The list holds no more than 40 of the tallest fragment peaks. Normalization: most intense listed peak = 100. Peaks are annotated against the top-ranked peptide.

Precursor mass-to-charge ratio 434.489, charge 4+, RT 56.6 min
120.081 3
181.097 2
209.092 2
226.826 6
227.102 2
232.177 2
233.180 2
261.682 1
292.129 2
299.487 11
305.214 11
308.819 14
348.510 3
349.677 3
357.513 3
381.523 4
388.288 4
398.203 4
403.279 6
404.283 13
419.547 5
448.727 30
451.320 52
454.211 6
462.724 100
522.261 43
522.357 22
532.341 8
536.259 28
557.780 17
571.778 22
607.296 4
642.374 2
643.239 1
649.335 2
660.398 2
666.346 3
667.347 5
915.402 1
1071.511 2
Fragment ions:
mz,ion
451.32,y1
522.36,y2
261.68,y2(2+)
404.28,b1
532.34,b2
660.40,b3
1071.51,b6
120.08,immonium F
305.21,cleaved tag
Ranked matches:
* [+304.2071]-VQQPEFAAAK[+304.2071] + a calcium ion in place of two protons (+37.947 Da) (site open) | very likely
Precursor neutral mass: 1733.927 Da

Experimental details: The proteins were cleaved with trypsin. Recorded on Orbitrap Fusion Lumos.